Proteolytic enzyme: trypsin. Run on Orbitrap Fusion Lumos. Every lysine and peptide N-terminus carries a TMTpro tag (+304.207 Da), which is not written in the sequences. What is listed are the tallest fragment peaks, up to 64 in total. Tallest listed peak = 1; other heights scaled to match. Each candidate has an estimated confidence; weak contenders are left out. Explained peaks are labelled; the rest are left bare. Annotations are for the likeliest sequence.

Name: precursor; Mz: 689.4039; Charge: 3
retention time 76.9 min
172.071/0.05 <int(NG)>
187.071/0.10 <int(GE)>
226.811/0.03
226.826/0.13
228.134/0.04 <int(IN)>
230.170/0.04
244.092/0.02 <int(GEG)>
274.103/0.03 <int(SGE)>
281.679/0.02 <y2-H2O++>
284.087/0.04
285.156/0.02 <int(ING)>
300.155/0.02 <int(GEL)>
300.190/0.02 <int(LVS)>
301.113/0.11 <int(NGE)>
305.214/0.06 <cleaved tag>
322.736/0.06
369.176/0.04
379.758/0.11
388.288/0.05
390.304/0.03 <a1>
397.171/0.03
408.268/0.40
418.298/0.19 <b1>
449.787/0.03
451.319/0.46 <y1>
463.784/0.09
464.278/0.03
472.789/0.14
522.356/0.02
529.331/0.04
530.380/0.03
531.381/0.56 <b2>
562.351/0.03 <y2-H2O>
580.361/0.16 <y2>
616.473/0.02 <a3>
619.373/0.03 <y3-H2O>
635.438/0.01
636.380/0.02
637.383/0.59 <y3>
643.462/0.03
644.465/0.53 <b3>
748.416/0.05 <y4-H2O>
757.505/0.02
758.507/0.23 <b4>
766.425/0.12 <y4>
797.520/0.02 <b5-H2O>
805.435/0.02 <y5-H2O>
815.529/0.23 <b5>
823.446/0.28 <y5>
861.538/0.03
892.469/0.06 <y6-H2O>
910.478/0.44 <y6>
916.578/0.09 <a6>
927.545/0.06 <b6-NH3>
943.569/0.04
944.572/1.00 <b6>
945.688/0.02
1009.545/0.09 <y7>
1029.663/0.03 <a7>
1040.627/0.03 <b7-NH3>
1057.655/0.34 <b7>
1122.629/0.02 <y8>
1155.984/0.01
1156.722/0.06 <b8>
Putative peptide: LLINGELVSGEGEK
Probability correct: 0.99
Modified residues: only the fixed ones; Formula: C79[13C]14H158N18[15N]4O29; Precursor error: -0.8 ppm; Share of listed intensity explained: 81%; Cleavages seen: 13 of 13; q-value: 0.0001; Precursor neutral mass: 2065.190 Da